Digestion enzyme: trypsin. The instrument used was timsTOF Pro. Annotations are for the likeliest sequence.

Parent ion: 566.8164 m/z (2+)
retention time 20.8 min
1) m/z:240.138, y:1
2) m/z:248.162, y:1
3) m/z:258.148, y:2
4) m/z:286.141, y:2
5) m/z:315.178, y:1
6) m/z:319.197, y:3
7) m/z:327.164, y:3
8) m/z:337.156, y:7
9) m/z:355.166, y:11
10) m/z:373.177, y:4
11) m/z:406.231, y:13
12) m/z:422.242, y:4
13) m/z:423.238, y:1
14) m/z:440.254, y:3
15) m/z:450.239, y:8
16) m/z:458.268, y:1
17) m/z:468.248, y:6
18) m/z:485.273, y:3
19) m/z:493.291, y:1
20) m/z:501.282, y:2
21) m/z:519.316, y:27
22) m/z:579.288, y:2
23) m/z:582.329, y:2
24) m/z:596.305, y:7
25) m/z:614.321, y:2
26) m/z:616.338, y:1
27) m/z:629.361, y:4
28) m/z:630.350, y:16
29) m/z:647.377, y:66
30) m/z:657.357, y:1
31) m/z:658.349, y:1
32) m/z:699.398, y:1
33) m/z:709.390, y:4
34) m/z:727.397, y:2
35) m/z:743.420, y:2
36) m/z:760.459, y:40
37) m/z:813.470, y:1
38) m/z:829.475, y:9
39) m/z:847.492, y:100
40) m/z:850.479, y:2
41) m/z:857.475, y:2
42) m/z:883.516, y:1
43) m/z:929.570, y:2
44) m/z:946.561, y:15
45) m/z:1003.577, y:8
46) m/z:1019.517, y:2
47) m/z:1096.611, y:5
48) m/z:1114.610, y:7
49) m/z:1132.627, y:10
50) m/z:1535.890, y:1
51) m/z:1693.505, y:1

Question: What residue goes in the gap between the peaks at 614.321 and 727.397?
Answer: The residue matching the gap of 113.076 is leucine or isoleucine (L/I), residue mass 113.084.

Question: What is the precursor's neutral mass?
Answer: The m/z less the proton mass (1.00728), all multiplied by 2, is 1131.618 Da.

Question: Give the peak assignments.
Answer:
* 248.162 = y2+
* 319.197 = y3+
* 406.231 = y4+
* 519.316 = y5+
* 647.377 = y6+
* 760.459 = y7+
* 847.492 = y8+
* 946.561 = y9+
* 1003.577 = y10+
* 286.141 = b3+
* 373.177 = b4+
* 614.321 = b6+
* 727.397 = b7+
* 629.361 = y6-H2O+
* 630.350 = y6-NH3+
* 829.475 = y8-H2O+
* 493.291 = y10-H2O++
* 355.166 = b4-H2O+
* 468.248 = b5-H2O+
* 596.305 = b6-H2O+
* 709.390 = b7-H2O+
* 258.148 = a3+
* 1132.627 = p+

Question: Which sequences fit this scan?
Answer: EGVSLQLSATK (confidence 99%)

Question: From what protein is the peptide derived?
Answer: Cas12f1-like TNB domain-containing protein (AM587_10003925, A0A0W8DMT7), residues 214 to 224; the same sequence is also encoded elsewhere (other genes: 5).